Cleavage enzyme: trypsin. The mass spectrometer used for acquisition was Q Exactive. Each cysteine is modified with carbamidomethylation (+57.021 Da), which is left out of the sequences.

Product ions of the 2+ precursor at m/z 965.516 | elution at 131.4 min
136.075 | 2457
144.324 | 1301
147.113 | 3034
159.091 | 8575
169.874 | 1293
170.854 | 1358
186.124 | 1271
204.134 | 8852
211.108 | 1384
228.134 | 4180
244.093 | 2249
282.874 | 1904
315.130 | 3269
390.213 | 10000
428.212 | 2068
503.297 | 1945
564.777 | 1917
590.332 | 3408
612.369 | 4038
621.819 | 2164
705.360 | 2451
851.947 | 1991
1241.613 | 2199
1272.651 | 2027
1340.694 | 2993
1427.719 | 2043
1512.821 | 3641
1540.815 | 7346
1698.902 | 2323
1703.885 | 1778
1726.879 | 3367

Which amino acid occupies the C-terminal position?
Residue: lysine (K).

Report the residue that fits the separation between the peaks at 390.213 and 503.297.
Observed difference: 113.084. Matching residue: leucine or isoleucine (L/I). Residue mass: 113.084.

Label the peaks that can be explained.
- y_1, 147.113
- immonium W, 159.091
- y_2-H2O, 186.124
- y_2, 204.134
- b_2-NH3, 211.108
- b_2, 228.134
- y_3, 390.213
- y_4, 503.297
- b_10(2+), 564.777
- y_5, 590.332
- b_13-H2O(2+), 705.360
- y_15(2+), 851.947
- b_12, 1340.694
- b_13, 1427.719
- a_14, 1512.821
- b_14, 1540.815
- a_15, 1698.902
- b_15, 1726.879

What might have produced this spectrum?
VQWTDAERAAIVSLWGK - 99%

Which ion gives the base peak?
m/z 390.213 is identified as y_3, representing the last 3 residues (WGK), charge 1+.

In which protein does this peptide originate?
Ba1 globin, like (HBE1, A0A671UR14), residues 26 to 42.